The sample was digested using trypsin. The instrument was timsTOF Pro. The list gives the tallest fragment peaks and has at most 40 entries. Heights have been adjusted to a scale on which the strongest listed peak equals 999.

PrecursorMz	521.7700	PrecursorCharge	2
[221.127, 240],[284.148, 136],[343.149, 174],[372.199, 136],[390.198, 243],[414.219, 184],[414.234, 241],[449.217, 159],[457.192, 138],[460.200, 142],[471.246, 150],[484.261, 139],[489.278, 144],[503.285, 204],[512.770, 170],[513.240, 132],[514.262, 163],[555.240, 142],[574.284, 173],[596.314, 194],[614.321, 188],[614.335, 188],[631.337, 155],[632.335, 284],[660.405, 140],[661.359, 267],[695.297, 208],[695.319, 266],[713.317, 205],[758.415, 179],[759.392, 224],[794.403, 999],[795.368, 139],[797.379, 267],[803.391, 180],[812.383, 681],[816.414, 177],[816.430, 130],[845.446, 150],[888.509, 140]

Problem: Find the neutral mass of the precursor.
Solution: 1041.525 Da, obtained as 2 × (m/z − 1.00728).

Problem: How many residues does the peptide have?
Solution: Its length is 8 residues.

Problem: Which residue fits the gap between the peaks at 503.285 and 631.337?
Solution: Here the gap is 128.052, a match for glutamine (Q) with its residue mass of 128.059.

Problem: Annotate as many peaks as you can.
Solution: 221.127 = a2, 390.198 = y3, 471.246 = y7++, 503.285 = y4, 614.321 = y5-NH3, 631.337 = y5, 794.403 = y6

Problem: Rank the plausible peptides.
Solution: {"TFYQIENK": "90%"}